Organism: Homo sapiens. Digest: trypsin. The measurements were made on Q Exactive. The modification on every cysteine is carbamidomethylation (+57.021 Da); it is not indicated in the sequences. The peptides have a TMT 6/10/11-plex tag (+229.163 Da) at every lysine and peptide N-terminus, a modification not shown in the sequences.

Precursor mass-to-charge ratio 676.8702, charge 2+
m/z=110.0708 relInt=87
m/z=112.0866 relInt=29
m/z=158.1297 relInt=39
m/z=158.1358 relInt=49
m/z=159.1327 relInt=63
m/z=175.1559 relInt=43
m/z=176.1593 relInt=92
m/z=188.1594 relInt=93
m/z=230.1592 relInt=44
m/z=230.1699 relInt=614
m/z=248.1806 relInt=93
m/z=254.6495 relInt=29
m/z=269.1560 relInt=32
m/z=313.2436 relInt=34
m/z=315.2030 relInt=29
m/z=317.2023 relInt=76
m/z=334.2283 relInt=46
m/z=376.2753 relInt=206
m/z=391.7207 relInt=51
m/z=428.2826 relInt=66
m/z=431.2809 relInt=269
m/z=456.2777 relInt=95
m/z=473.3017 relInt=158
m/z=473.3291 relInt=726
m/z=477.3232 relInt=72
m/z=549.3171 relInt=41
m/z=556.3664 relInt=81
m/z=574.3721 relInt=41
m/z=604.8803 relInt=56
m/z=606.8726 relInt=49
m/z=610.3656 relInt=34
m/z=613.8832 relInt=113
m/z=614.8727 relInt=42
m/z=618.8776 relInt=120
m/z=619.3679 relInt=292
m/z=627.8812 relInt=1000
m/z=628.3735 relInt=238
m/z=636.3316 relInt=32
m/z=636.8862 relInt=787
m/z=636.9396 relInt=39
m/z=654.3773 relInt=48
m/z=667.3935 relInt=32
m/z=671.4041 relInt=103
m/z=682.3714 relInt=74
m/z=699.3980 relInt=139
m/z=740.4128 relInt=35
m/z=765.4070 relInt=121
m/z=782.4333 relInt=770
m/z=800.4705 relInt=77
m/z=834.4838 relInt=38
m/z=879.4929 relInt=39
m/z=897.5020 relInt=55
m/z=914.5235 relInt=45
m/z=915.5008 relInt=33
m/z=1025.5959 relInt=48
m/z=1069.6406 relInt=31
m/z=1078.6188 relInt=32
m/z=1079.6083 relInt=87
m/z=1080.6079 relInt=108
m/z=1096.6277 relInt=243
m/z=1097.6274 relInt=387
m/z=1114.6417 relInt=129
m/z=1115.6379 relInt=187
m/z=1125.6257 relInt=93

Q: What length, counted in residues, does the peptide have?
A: It has 7 residues.

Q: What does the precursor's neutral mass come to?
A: Subtract 1.00728 from the m/z and multiply the result by 2: 1351.726 Da.

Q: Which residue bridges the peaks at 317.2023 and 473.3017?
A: The gap amounts to 156.0994; the matching residue is arginine (R) at residue mass 156.1011.

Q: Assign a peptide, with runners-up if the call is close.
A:
1. SRPET[Phospho]PK | confident

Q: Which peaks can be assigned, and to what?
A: prec-H3PO4++ = 627.8812 | b5-H3PO4 = 782.4333 | y2 = 473.3291 | tag ion = 230.1699 | y1 = 376.2753 | b2 = 473.3017 | b4 = 699.3980 | a4 = 671.4041 | b2-NH3 = 456.2777 | y3-H3PO4 = 556.3664 | b1 = 317.2023 | b4-NH3 = 682.3714 | b5-H3PO4++ = 391.7207 | b6-H3PO4 = 879.4929 | y3-H2O = 636.3316 | imm R-NH3 = 112.0866

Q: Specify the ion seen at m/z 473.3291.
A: Ion y2 is the peak at m/z 473.3291: the last 2 residues (PK), charge 1+.

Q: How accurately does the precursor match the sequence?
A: Error -0.6 ppm vs. calculated m/z 676.8706.

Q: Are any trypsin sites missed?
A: Count: 0.